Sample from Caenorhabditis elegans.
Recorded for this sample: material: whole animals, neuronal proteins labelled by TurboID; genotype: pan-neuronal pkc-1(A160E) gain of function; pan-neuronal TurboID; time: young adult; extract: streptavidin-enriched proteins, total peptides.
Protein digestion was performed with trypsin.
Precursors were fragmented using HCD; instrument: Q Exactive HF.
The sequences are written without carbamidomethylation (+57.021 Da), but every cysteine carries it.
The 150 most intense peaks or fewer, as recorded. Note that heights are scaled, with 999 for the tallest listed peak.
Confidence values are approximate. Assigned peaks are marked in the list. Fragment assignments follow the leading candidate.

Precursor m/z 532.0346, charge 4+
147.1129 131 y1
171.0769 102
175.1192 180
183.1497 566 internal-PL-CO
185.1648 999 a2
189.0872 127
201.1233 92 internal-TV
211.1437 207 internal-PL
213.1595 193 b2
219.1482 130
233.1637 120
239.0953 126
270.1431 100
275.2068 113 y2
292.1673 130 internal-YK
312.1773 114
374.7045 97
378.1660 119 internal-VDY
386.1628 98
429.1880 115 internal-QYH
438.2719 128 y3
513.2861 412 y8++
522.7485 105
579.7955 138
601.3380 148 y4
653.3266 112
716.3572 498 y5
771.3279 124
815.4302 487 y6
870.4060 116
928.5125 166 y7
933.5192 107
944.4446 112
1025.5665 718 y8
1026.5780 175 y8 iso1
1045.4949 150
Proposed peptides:
1. LVQYHQMTVPLVDYYKK 0.99
Formula: C100H153N23O26S
Error: +0.7 ppm
Share of listed intensity explained: 71%
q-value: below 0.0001
Protein match: Adenylate kinase (let-754, P34346)
Residues: 198-214
Protein's organism: Caenorhabditis elegans
Observed mass: 2124.109 Da
Residues whose order the peaks leave open: L1-V2, Q3-V9